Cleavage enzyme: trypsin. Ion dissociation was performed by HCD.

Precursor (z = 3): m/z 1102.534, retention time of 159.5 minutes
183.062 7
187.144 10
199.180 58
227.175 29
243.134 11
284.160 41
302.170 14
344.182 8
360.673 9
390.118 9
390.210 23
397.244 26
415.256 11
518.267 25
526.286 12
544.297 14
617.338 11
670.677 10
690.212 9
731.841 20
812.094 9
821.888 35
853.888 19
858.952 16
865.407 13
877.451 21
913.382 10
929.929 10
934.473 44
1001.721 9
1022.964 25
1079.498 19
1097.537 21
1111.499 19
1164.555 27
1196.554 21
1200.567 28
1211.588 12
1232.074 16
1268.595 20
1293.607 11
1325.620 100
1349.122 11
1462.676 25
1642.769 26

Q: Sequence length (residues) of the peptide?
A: 30 residues long.

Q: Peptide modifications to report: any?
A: Yes. Modification entry: oxidation on M17.

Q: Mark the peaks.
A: 1325.620 -> y(12)+, 199.180 -> a(2)+, 934.473 -> y(8)+, 284.160 -> int. IST-H2O, 821.888 -> y(15)-CH4SO++, 227.175 -> b(2)+, 1164.555 -> y(22)-CH4SO++, 397.244 -> b(4)-H2O+, 1642.769 -> y(15)-CH4SO+, 1462.676 -> y(13)+, 518.267 -> y(4)+, 390.210 -> y(3)+, 1196.554 -> y(22)++, 877.451 -> y(7)+, 1097.537 -> y(9)+, 1268.595 -> y(11)+, 731.841 -> y(13)++, 1079.498 -> y(20)-CH4SO++, 853.888 -> y(15)++, 1111.499 -> y(20)++, 1232.074 -> y(23)++, 302.170 -> int. IST, 1211.588 -> y(10)+, 243.134 -> int. LE, 617.338 -> y(5)+, 415.256 -> b(4)+, 344.182 -> int. TLE

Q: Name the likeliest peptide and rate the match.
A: LISTLEWAGIIADESPM(+15.99)HGGNYGPYVQSQR (0.95)

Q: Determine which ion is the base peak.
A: m/z 1325.620 corresponds to y(12)+, i.e. the last 12 residues (GGNYGPYVQSQR), charge 1+.